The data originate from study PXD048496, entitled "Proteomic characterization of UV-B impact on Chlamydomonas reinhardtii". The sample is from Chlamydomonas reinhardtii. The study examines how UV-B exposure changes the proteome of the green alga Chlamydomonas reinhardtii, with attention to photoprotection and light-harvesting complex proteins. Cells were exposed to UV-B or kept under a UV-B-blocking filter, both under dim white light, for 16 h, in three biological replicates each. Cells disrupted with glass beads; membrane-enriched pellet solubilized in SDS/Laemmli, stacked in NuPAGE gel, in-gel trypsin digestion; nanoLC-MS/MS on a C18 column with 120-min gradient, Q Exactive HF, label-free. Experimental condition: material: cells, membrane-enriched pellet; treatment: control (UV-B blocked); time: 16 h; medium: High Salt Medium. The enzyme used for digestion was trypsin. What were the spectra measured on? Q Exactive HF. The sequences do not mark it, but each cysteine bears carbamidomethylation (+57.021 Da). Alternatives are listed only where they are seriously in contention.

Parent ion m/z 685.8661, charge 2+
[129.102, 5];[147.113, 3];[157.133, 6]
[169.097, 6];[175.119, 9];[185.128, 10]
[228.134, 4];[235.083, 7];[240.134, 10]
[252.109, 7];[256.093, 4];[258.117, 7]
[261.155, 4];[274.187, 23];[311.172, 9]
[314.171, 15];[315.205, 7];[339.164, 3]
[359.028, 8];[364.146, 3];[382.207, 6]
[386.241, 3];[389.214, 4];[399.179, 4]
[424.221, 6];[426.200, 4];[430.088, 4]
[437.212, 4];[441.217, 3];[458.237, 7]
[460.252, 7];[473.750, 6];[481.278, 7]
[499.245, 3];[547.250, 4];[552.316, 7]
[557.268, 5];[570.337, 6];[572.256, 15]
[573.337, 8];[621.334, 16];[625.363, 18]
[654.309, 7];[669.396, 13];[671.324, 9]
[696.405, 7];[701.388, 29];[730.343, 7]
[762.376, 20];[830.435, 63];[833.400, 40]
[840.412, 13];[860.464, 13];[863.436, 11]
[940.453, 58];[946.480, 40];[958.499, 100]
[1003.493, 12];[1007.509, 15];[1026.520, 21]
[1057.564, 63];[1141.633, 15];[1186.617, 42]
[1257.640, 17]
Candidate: IAEVQEQIADVR (high)
Modified residues: none
Share of listed intensity explained: 44%
Bonds covered: 11 of 11
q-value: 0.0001
Peak labels: y8 958.499, y9 1057.564, y7 830.435, y10 1186.617, y6 701.388, y2 274.187, y11 1257.640, b3 314.171, b2 185.128, y1 175.119, y5 573.337, y4 460.252, a2 157.133, y3 389.214, internal VQ 228.134